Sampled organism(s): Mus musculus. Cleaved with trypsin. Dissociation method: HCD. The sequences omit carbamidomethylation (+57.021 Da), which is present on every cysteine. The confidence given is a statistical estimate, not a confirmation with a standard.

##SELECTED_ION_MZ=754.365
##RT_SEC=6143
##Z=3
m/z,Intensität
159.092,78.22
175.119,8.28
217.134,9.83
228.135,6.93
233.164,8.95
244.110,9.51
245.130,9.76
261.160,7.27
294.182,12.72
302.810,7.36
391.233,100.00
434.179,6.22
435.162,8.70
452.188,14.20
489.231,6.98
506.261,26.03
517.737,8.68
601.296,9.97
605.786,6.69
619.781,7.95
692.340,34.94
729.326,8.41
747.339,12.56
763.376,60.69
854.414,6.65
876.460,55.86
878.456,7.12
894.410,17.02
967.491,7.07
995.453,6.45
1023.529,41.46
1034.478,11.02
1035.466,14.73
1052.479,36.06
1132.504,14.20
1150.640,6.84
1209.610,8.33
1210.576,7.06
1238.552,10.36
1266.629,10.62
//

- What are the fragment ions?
  294.182 = y2, 391.233 = y3, 506.261 = y4, 692.340 = y5, 763.376 = y6, 876.460 = y7, 1023.529 = y8, 1209.610 = y9, 1266.629 = y10, 452.188 = b4, 747.339 = b7, 894.410 = b8, 995.453 = b9, 1052.479 = b10, 1238.552 = b11, 619.781 = b11++, 489.231 = y4-NH3, 434.179 = b4-H2O, 435.162 = b4-NH3, 729.326 = b7-H2O, 517.737 = b10-H2O++, 217.134 = int. PF-CO, 233.164 = int. FL-CO, 244.110 = int. GW, 245.130 = int. PF, 261.160 = int. FL, 601.296 = int. PPTFTG, 159.092 = immonium W

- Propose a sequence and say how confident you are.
  QGHEPPTFTGWFLAWDPFK
How sure: 99%
Alternatives: none close

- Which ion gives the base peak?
  The ion observed at m/z 391.233 is y3. It represents the last 3 residues (PFK), charge 1+.

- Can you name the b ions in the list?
  b4, b7, b8, b9, b10 and b11.

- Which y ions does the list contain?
  y2, y3, y4, y5, y6, y7, y8, y9 and y10.

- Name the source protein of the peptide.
  Villin-1 (Vil1, Q62468), residues 700 to 718.